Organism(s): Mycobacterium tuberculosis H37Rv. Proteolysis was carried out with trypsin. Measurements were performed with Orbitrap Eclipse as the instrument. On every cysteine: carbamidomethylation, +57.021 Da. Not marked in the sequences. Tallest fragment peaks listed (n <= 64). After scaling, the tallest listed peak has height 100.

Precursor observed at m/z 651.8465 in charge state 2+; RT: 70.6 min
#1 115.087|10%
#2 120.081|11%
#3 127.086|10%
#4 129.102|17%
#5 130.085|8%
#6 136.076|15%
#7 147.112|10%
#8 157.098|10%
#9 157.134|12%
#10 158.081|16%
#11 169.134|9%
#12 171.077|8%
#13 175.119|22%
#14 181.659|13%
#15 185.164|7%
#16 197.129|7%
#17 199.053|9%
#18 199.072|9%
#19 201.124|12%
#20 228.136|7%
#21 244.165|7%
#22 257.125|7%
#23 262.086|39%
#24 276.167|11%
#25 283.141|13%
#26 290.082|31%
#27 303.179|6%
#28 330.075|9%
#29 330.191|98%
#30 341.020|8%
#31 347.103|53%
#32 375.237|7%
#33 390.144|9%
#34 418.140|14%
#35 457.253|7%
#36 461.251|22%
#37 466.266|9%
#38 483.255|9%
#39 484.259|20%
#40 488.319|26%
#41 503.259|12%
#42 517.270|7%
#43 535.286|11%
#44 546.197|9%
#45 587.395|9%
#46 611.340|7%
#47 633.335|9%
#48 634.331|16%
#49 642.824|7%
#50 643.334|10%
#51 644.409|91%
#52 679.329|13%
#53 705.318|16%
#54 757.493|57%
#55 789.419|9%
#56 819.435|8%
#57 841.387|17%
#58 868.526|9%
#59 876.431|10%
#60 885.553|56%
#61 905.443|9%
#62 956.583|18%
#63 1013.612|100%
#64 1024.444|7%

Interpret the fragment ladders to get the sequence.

The precursor ion at m/z 651.8465 carries charge 2+, so its neutral mass is 1301.678 Da.

y ladder, starting at 19.018 for water plus a proton, read from the C-terminus:
y1 175.119: +156.101 = R
y2 276.167: +101.048 = T
y3 375.237: +99.070 = V
y4 488.319: +113.082 = L/I
y(n) 644.409: +156.090 = a gap (could be R, or G + V, in either order)
y(n) 757.493: +113.084 = L/I
y(n) 885.553: +128.060 = Q
y(n) 956.583: +71.030 = A
y(n) 1013.612: +57.029 = G
Interval from the last y ion to the full peptide (MH+): 289.07 = a gap (could be C(+57.02) + E, in either order)

b ladder from the N-terminus, baseline proton = 1.007:
b2 290.082: +289.075 = a gap (could be C(+57.02) + E, in either order)
b3 347.103: +57.021 = G
b4 418.140: +71.037 = A
b5 546.197: +128.057 = Q

Result: [289.075 Da]GAQL[156.090 Da]LVTR, incomplete where a mass is shown. Leu and Ile weigh the same, so both are written L.

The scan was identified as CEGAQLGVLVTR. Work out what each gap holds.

Gap 289.075 -> C(cam)E (289.073)
Gap 156.090 -> GV (156.090)
The whole peptide comes to 1301.676 Da, against 1301.678 measured.

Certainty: 0.99
Annotated peaks: 175.119 = y1 +R, 276.167 = y2 +T, 375.237 = y3 +V, 488.319 = y4 +L, 644.409 = y6 +GV, 757.493 = y7 +L, 885.553 = y8 +Q, 956.583 = y9 +A, 1013.612 = y10 +G, 290.082 = b2 +CE, 347.103 = b3 +G, 418.140 = b4 +A, 546.197 = b5 +Q, 868.526 = y8-NH3, 262.086 = a2, 390.144 = a4, 643.334 = p-NH3++, 129.102 = int GV-CO, 157.098 = int GV, 201.124 = int VT, 257.125 = int GAQ